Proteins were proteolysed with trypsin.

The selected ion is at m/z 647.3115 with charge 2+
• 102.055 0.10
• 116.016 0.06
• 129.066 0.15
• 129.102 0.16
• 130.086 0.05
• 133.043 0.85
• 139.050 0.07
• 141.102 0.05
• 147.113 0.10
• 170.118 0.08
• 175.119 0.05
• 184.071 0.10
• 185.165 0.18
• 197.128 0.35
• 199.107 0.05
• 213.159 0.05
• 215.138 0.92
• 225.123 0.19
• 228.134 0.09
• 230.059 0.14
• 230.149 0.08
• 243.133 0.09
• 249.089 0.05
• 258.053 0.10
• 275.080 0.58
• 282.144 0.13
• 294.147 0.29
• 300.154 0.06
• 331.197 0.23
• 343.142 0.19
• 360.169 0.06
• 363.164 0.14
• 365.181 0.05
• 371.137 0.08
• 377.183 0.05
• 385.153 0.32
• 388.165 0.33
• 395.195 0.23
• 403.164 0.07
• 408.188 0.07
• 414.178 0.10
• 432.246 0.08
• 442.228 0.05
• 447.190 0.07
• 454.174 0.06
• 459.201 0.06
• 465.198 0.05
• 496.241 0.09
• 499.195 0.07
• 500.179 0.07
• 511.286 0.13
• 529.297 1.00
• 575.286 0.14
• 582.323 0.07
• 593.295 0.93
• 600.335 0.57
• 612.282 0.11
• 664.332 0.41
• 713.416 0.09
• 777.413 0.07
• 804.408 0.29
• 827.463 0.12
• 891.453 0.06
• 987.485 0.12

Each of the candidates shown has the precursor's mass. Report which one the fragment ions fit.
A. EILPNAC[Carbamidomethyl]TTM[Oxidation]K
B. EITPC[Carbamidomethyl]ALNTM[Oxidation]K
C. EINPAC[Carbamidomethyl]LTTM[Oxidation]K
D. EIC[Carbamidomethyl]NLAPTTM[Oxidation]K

Candidate D. Matches among the b and y ions: 5 for A, 4 for B, 5 for C and 10 for D.

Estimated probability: 0.99
Annotated peaks: a1 (102.055); y1-H2O (129.102); y1-NH3 (130.086); imm(C(cam)) (133.043); y1 (147.113); a2 (215.138); b2-H2O (225.123); y2-CH4SO (230.149); b2 (243.133); internal PTT-H2O (282.144); y2 (294.147); internal PTT (300.154); y3-CH4SO (331.197); y3-H2O (377.183); b3-H2O (385.153); internal IC[Carbamidomethyl]N (388.165); y3 (395.195); b3 (403.164); y4-CH4SO (432.246); internal PTTM[Oxidation] (447.190); internal C[Carbamidomethyl]NLA (459.201); y4 (496.241); b4-H2O (499.195); b4-NH3 (500.179); y5-CH4SO (529.297); y5-H2O (575.286); y5 (593.295); y6-CH4SO (600.335); b5-H2O (612.282); y6 (664.332); y7-CH4SO (713.416); y7 (777.413); y8-CH4SO (827.463); y8 (891.453); y9-CH4SO (987.485)